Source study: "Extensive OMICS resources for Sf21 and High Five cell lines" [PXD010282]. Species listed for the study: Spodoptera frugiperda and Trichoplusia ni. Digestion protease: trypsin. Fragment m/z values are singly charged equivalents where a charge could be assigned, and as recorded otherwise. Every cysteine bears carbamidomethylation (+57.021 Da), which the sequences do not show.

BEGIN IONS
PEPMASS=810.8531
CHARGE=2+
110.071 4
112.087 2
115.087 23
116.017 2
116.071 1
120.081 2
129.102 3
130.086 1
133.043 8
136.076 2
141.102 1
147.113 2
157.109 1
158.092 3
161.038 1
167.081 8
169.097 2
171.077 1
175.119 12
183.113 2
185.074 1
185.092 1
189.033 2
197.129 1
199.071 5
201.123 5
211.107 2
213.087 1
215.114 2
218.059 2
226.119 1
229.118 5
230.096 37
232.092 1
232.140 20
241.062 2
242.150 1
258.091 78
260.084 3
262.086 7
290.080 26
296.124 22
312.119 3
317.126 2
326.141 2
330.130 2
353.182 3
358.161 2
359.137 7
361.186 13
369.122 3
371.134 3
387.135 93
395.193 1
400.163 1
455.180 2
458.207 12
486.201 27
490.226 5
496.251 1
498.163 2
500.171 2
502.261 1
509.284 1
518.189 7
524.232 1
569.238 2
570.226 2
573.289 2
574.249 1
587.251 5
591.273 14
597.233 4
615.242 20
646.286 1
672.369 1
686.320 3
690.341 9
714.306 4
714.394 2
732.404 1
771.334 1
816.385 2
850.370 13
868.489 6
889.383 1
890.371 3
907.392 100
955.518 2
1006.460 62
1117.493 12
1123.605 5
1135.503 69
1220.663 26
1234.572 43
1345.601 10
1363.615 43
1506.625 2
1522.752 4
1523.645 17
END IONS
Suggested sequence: PCEVEVGCVTEEGR - firm, 99%
PTMs: only the fixed ones
Elemental formula: C64H105N19O26S2
Theoretical neutral mass: 1619.6920 Da
Precursor neutral mass: 1619.692 Da
Peak annotations: y8 (907.392); b3 (387.135); b2 (258.091); y10 (1135.503); y9 (1006.460); y12 (1363.615); y11 (1234.572); a2 (230.096); b4 (486.201); internal CE (290.080); y2 (232.140); b5 (615.242); y13 (1523.645); y5 (591.273); y7 (850.370); y3 (361.186); y1 (175.119); a4 (458.207); y10-H2O (1117.493); y12-H2O (1345.601); y6 (690.341); imm(C(cam)) (133.043); a3 (359.137); internal CEVE (518.189); internal CE-CO (262.086); y4 (490.226); a5 (587.251); internal EV (229.118); internal VT (201.123); b6 (714.306); b5-H2O (597.233); y8-NH3 (890.371); a6 (686.320); y1-NH3 (158.092); b3-H2O (369.122); internal EV-H2O (211.107); internal VT-H2O (183.113); imm(R-NH3) (112.087); internal VGC (317.126); internal GC (218.059); internal EVE (358.161); y2-NH3 (215.114); y13-NH3 (1506.625); y1-H2O (157.109); y5-NH3 (574.249); y8-H2O (889.383); b7 (771.334)